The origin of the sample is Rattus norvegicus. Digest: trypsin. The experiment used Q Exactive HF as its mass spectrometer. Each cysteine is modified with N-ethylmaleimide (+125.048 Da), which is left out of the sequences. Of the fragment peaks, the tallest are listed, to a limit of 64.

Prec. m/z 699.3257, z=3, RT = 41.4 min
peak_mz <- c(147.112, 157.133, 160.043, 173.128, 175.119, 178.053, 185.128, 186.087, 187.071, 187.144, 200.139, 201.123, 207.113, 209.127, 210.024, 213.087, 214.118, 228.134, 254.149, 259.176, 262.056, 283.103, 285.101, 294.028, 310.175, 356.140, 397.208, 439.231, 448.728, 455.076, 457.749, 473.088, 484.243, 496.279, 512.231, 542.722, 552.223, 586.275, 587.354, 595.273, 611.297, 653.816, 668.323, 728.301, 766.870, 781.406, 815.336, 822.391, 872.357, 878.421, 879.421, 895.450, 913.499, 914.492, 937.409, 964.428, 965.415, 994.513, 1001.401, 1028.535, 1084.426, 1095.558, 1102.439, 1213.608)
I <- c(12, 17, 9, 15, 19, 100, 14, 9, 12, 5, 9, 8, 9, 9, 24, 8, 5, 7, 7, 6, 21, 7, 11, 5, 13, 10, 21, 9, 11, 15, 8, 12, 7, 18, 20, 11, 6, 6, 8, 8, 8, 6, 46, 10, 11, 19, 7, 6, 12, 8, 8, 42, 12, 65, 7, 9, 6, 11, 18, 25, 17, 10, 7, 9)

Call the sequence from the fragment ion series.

The precursor is at m/z 699.3257, its charge is 3+, and its neutral mass is 2094.955 Da.

Reading the y ions from the C-terminus, with water plus a proton (19.018) as the start:
y1 147.112: +128.094 = K
y2 310.175: +163.063 = Y
y3 397.208: +87.033 = S
y4 496.279: +99.071 = V
y5 611.297: +115.018 = D
y6 668.323: +57.026 = G
y7 781.406: +113.083 = L/I
y8 895.450: +114.044 = N
y9 994.513: +99.063 = V
y10 1095.558: +101.045 = T
Intact peptide (MH+) less the final y ion: 1000.40 = a gap that this step does not resolve

b series, reading in from the N-terminus, initial value a proton (1.007):
b2 285.101: +284.094 = perhaps H + M(+15.99) (order unknown)
b3 356.140: +71.039 = A
b? 512.231: +156.091 = perhaps R, or G + V (order unknown)
b? 728.301: +216.070 = perhaps D + T, or E + S (order unknown)
b? 815.336: +87.035 = S
b? 872.357: +57.021 = G
b? 1001.401: +129.044 = E
b? 1102.439: +101.038 = T

From these steps alone: <284.094>A<156.091><216.070>SGETVNLGDVSYK. Mass does not tell L from I, so L stands for either.

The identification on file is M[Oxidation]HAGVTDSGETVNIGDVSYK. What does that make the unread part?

Gap 284.094 -> M[Oxidation]H (284.094)
Gap 156.091 -> GV (156.090)
Gap 216.070 -> TD (216.075)
Peptide mass: 2094.953 Da (calculated).

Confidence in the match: 98%
Interpreted peaks: 147.112 = y1 | 228.134 = AGV internal | 285.101 = b2 | 310.175 = y2 | 356.140 = b3 | 397.208 = y3 | 439.231 = y8-H2O++ | 496.279 = y4 | 512.231 = b5 | 542.722 = b11-H2O++ | 595.273 = b6-H2O | 611.297 = y5 | 668.323 = y6 | 728.301 = b7 | 781.406 = y7 | 815.336 = b8 | 872.357 = b9 | 878.421 = y8-NH3 | 879.421 = y8-NH3 isotope | 895.450 = y8 | 994.513 = y9 | 1001.401 = b10 | 1084.426 = b11-H2O | 1095.558 = y10 | 1102.439 = b11